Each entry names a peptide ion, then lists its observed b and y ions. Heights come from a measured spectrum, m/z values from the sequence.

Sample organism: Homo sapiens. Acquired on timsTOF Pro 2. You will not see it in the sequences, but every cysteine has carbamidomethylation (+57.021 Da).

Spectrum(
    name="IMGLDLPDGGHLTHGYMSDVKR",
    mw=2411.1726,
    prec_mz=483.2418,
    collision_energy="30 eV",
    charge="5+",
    Mz=np.array([302.153, 302.674, 303.214, 402.282, 415.237, 517.309, 530.264, 604.341, 643.348, 722.362, 735.382, 750.872, 779.383, 836.897, 885.423, 898.445, 941.965, 955.467, 1092.526, 1193.573, 1306.657]),
    intensity=np.array([32.9, 59.6, 41.6, 100.0, 71.4, 23.6, 60.3, 23.6, 31.1, 83.3, 98.1, 55.3, 47.2, 74.5, 34.8, 13.7, 52.2, 42.8, 33.5, 51.6, 5.6]),
    assignment=["b_3", "y_5 2+", "y_2", "y_3", "b_4", "y_4", "b_5", "y_5", "b_6", "y_12 2+", "y_6", "y_13 2+", "y_14 2+", "y_15 2+", "y_16 2+", "y_7", "y_17 2+", "y_8", "y_9", "y_10", "y_11"]
)

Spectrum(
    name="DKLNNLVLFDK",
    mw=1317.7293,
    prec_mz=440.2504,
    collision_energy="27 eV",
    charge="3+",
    Mz=np.array([409.208, 471.256, 522.292, 585.299, 621.361, 698.383, 734.445]),
    intensity=np.array([72.4, 100.0, 89.4, 73.4, 83.0, 74.5, 42.6]),
    assignment=["y_3", "b_4", "y_4", "b_5", "y_5", "b_6", "y_6"]
)

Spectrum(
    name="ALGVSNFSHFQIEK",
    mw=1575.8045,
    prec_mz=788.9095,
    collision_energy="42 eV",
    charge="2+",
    Mz=np.array([242.150, 341.218, 389.239, 428.250, 517.298, 542.293, 664.366, 801.425, 888.457, 913.453, 1035.526, 1060.521, 1149.569, 1188.580, 1236.601, 1301.664, 1392.691]),
    intensity=np.array([79.8, 64.2, 68.7, 38.8, 53.0, 70.9, 70.2, 100.0, 83.6, 52.2, 70.2, 23.1, 39.6, 36.6, 29.9, 47.8, 35.8]),
    assignment=["b_3", "b_4", "y_3", "b_5", "y_4", "b_6", "y_5", "y_6", "y_7", "b_9", "y_8", "b_10", "y_9", "b_11", "y_10", "b_12", "y_12"]
)